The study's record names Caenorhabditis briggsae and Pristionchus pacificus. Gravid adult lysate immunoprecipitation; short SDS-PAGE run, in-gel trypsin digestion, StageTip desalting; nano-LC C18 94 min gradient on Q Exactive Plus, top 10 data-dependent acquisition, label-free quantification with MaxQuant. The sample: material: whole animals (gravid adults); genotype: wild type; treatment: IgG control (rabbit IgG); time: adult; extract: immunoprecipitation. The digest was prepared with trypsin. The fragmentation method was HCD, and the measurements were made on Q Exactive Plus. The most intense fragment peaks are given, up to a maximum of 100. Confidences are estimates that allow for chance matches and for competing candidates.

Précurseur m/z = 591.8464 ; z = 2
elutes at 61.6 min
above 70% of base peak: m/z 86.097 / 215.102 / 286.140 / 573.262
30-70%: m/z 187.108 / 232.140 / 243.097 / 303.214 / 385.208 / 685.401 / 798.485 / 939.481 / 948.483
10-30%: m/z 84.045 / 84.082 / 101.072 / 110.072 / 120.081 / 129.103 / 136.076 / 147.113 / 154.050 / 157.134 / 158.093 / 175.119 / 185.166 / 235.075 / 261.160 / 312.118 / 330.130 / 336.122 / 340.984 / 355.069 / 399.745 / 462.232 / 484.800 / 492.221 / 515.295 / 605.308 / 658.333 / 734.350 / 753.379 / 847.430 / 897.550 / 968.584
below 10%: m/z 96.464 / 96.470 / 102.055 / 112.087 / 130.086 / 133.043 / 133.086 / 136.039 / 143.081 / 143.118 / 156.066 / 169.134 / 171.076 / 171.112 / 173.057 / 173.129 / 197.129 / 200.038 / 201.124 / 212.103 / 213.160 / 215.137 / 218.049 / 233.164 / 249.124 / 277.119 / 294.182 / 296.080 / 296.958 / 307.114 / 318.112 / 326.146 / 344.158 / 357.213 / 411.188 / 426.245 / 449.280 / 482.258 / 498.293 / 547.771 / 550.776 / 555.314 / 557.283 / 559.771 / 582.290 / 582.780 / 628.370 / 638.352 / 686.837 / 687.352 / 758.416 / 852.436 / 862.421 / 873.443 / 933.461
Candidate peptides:
1. DVAVIGLPDKR: 99%
PTMs: none
Formula: C52H91N15O16
Share of listed intensity explained: 40%
Cleavages seen: 8 of 10
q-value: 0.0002
Precursor neutral mass: 1181.678 Da
Order not shown by the fragments: D1-V2, P8-D9
Fragment ions: [(175.119, "y1 +R"), (303.214, "y2 +K"), (515.295, "y4 +PD"), (628.370, "y5 +L"), (685.401, "y6 +G"), (798.485, "y7 +I"), (399.745, "y7²⁺"), (897.550, "y8 +V"), (449.280, "y8²⁺"), (968.584, "y9 +A"), (484.800, "y9²⁺"), (215.102, "b2 +DV"), (286.140, "b3 +A"), (385.208, "b4 +V"), (498.293, "b5 +I"), (555.314, "b6 +G"), (158.093, "y1-NH3"), (187.108, "a2"), (357.213, "a4"), (84.082, "imm K-NH3"), (86.097, "imm L/I"), (112.087, "imm R-NH3")]
Further peaks fit a co-eluting peptide: SM(+15.99)TIEIMEGR (2+, m/z 591.78): y2 232.140, b2 235.075, b3 336.122, y4 492.221, y5 605.308, y6 734.350, y7 847.430, y8 948.483